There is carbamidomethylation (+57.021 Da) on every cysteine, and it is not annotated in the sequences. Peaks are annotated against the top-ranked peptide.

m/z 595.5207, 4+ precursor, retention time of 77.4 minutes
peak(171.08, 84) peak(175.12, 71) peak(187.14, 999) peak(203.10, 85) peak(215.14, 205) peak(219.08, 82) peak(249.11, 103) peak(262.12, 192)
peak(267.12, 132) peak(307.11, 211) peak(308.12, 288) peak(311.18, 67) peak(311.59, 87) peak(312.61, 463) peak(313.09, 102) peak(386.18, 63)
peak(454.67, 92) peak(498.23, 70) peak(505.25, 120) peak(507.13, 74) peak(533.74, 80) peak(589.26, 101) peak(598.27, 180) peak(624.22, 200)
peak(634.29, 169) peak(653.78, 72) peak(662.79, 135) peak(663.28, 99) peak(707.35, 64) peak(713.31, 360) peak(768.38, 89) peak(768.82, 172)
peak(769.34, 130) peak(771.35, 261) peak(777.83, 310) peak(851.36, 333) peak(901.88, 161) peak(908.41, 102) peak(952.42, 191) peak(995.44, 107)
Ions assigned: 175.12 y1 +R; 505.25 y4 +ACV; 634.29 y5 +E; 771.35 y6 +H; 386.18 y6++; 908.41 y7 +H; 995.44 y8 +S; 498.23 y8++; 533.74 y9++ +A; 598.27 y10++ +E; 662.79 y11++ +E; 713.31 y12++ +T; 777.83 y13++ +E; 851.36 y14++ +F; 901.88 y15++ +T; 952.42 y16++ +T; 215.14 b2 +TL; 589.26 y10-H2O++; 653.78 y11-H2O++; 768.82 y13-H2O++; 187.14 a2; 203.10 internal TT; 262.12 internal FN
ID: TLFNTTFETEEASHHEACVR
How sure: 0.99
Modified residues: only the fixed ones
Explained intensity: 66%
Bonds covered: 15 of 19
From protein: Septin-8 (SEPTIN8, Q92599)
Residues: 63-82
Species: Homo sapiens
Measured neutral mass: 2378.054 Da

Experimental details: The biological source of the sample is Homo sapiens. Conditions of this sample: strain: K562; treatment: none (nuclear proteome); extract: nuclear extract, FASP digest; method: label-free, SAX fractionation; fraction: SAX pH 5. Fragmentation | HCD.